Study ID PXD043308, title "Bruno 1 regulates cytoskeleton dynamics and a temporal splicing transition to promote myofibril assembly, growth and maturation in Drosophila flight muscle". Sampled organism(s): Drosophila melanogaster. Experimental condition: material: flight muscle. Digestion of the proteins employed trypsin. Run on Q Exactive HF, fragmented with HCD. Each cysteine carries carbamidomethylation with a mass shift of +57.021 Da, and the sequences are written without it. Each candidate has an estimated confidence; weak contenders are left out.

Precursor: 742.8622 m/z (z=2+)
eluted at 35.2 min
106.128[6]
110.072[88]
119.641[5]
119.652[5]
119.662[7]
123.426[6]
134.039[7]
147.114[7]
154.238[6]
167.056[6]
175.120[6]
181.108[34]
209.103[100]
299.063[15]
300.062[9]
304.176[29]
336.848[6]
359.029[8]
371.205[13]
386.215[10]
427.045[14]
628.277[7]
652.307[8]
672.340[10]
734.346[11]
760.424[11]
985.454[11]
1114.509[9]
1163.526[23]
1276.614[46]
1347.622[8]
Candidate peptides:
1) HALGGTDYGIEHSK [highly likely, 90%]
Elemental formula: C64H97N19O22
Theoretical neutral mass: 1483.7056 Da
Error: +2.9 ppm
Explained intensity: 69%
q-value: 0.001
Precursor neutral mass: 1483.710 Da
Residues whose order the peaks leave open: H1-A2, G4-D7, Y8-E11, H12-S13
Fragment ions: y1 at 147.114, y3 at 371.205, y11 at 1163.526, y12 at 1276.614, b2 at 209.103, b7 at 652.307, b11 at 1114.509, b3-H2O at 304.176, a2 at 181.108, parent-NH3^2 at 734.346, immonium H at 110.072